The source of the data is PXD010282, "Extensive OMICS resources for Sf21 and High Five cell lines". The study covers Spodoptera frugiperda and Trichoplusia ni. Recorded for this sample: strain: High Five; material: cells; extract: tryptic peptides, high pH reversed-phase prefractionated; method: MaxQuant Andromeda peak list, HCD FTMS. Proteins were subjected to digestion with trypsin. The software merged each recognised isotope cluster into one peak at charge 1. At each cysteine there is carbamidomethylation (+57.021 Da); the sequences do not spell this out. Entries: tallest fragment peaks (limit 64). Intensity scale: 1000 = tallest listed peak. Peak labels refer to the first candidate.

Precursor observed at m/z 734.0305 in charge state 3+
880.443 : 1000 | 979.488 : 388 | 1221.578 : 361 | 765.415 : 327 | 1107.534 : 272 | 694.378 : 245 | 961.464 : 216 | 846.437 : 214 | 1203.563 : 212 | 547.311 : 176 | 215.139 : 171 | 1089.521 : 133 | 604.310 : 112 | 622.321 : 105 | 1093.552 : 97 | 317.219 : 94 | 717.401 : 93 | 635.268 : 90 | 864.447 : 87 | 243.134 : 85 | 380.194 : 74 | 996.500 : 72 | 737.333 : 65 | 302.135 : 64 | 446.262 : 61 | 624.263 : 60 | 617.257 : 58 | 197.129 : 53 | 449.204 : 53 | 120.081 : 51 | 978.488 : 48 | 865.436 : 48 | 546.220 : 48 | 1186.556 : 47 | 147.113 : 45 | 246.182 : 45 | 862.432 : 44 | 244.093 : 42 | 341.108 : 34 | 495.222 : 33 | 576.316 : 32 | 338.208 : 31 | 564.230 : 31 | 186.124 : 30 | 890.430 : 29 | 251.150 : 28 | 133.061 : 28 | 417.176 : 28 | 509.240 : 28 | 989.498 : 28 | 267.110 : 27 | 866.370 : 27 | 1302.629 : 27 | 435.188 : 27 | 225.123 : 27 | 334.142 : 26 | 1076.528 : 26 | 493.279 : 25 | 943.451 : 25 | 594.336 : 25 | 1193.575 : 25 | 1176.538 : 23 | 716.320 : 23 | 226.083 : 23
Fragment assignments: {"147.113": "y1", "246.182": "y2", "317.219": "y3", "446.262": "y4", "547.311": "y5", "694.378": "y6", "765.415": "y7", "880.443": "y8", "1093.552": "y10", "243.134": "b2", "622.321": "b5", "864.447": "b7", "1107.534": "b9", "1221.578": "b10", "862.432": "y8-18", "1076.528": "y10-17", "225.123": "b2-18", "338.208": "b3-18", "604.310": "b5-18", "717.401": "b6-18", "846.437": "b7-18", "961.464": "b8-18", "1089.521": "b9-18", "1203.563": "b10-18", "1302.629": "b11-18", "215.139": "a2", "1193.575": "a10", "244.093": "internal-DQ", "251.150": "internal-HL", "267.110": "internal-EH", "302.135": "internal-TEA", "334.142": "internal-DAF", "380.194": "internal-IEH", "435.188": "internal-DAFT", "449.204": "internal-AFTE", "493.279": "internal-LIEH", "495.222": "internal-HLED", "509.240": "internal-EHLE", "120.081": "imm. F"}
Best match: ELIEHLEDQNVDAFTEAVK
Assignment confidence: 99%
Mods: none
Monoisotopic mass: 2199.0695 Da
Bonds covered: 13 of 18
From protein: Alpha-soluble NSF attachment protein isoform X2 (LOC113499619, A0A7E5W5J8)
Stretches of unproven order: E1-L2, I3-H5, L6-E7, D8-Q9